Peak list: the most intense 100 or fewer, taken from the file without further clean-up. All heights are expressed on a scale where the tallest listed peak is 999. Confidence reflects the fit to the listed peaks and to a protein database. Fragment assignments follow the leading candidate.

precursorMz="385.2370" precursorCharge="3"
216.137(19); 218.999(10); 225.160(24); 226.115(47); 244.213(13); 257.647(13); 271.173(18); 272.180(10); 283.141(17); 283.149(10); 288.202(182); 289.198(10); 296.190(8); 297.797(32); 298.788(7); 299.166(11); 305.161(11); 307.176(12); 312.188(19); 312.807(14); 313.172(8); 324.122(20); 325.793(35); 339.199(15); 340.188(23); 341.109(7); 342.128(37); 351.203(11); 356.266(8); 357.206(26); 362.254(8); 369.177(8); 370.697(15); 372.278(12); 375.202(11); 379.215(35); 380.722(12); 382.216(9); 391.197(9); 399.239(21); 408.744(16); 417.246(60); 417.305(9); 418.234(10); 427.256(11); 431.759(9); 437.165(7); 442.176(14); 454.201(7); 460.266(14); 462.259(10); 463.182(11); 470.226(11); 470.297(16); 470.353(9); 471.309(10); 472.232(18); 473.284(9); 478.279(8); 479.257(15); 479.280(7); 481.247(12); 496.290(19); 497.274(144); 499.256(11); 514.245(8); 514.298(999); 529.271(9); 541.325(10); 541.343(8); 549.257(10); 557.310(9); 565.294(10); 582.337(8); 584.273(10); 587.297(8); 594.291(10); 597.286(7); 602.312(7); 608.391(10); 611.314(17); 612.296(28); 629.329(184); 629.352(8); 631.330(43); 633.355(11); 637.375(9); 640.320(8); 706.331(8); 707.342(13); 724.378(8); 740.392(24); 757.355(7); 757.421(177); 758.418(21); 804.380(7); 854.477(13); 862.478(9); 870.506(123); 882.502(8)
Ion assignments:
514.298 → y4
629.329 → y5
288.202 → y2
757.421 → y6
497.274 → y4-NH3
870.506 → y7
417.246 → y3
342.128 → int. DPE
379.215 → y6²⁺
612.296 → y5-NH3
740.392 → y6-NH3
340.188 → int. PEI
399.239 → y3-H2O
758.418 → y6+i
324.122 → int. DPE-H2O
496.290 → y4-H2O
611.314 → y5-H2O
470.297 → int. LLKD
370.697 → y6-NH3²⁺
470.226 → int. KDPE
Sequence: VALLKDPEIR
Confidence in the match: 0.99
Lower-ranked matches: none found
Monoisotopic mass: 1152.6867 Da | Precursor error: +2.2 ppm | Cleavages seen: 6 of 9 | Neutral mass: 1152.689 Da

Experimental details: Sample: Caulobacter vibrioides NA1000. Experimental condition: strain: NA1000; material: whole cells. Cleaved with trypsin. For these measurements the instrument was timsTOF Pro.